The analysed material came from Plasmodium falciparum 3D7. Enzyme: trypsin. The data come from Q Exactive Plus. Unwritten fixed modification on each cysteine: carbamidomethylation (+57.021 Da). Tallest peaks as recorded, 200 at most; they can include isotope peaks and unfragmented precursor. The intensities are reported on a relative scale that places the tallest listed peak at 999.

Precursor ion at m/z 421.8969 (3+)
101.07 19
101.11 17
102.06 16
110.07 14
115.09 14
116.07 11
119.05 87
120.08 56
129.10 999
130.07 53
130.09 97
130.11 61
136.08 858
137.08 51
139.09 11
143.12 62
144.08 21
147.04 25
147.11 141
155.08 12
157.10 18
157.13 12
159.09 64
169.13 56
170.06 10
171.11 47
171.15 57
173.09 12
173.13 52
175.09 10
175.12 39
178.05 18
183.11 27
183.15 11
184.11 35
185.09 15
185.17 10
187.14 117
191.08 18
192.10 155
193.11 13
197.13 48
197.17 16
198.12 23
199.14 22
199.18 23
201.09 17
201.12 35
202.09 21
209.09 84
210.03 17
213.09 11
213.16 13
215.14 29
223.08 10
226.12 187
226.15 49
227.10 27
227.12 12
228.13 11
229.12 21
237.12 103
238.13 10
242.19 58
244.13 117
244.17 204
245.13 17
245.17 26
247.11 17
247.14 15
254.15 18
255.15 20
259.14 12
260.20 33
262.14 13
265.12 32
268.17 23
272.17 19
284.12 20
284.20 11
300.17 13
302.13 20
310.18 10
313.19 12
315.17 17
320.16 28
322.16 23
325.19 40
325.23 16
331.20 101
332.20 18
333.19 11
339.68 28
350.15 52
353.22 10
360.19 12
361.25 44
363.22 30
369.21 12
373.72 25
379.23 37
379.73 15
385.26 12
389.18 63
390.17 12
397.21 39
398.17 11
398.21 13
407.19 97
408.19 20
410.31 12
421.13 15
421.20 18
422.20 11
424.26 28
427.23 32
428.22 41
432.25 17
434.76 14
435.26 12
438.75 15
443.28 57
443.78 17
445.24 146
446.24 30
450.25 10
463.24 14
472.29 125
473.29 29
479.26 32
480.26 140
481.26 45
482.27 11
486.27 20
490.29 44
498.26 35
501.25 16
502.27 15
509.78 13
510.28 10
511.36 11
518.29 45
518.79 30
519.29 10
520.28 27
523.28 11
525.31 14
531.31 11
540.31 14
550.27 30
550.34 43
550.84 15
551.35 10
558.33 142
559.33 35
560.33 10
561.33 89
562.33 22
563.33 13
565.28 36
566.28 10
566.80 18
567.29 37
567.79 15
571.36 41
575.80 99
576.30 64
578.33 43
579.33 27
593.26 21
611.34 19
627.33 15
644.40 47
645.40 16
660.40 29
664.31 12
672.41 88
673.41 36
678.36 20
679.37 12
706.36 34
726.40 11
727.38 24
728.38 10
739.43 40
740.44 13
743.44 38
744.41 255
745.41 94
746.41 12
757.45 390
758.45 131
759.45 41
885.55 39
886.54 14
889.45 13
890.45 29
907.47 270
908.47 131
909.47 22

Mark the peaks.
y(1) +K = 147.11, y(2) +P = 244.17, y(3) +S = 331.20, y(4) +N = 445.24, y(5) +L = 558.33, y(6) +W = 744.41, y(7) +Y = 907.47, y(8)²⁺ +K = 518.29, y(9)²⁺ +D = 575.80, b(2) +ID = 229.12, b(4) +KY = 520.28, b(5) +W = 706.36, y(1)-H2O = 129.10, y(1)-NH3 = 130.09, y(2)-H2O = 226.15, y(3)-H2O = 313.19, y(3)-H2O²⁺ = 157.10, y(4)-H2O = 427.23, y(4)-NH3 = 428.22, y(5)-H2O = 540.31, y(6)-H2O = 726.40, y(6)-NH3 = 727.38, y(7)-H2O = 889.45, y(7)-NH3 = 890.45, y(8)-NH3²⁺ = 509.78, y(9)-H2O²⁺ = 566.80, y(9)-NH3²⁺ = 567.29, b(4)-H2O = 502.27, a(2) = 201.12, a(5) = 678.36, internal LNS = 315.17, internal DKY = 407.19, internal YWL = 463.24, imm. K = 101.11, imm. Y = 136.08, imm. W = 159.09, y(1)-H2O 13C = 130.11, imm. Y 13C = 137.08, y(2) 13C = 245.17, y(3) 13C = 332.20, internal DKY 13C = 408.19, y(4) 13C = 446.24, y(8)-NH3²⁺ 13C = 510.28, y(8)²⁺ 13C = 518.79, y(8)²⁺ 13C2 = 519.29, y(5) 13C = 559.33, y(5) 13C2 = 560.33, y(9)-NH3²⁺ 13C = 567.79, y(9)²⁺ 13C = 576.30, a(5) 13C = 679.37, y(6)-NH3 13C = 728.38, y(6) 13C = 745.41, y(6) 13C2 = 746.41, y(7) 13C = 908.47, y(7) 13C2 = 909.47

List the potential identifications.
IDKYWLNSPK (confident)
Apparently also in the isolation window: YTLKPVAETLK/3 at m/z 421.58, with y(2) = 260.20, b(2) = 265.12, y(3) = 361.25, y(4) = 490.29, y(5) = 561.33, y(6) = 660.40, y(7) = 757.45, y(8) = 885.55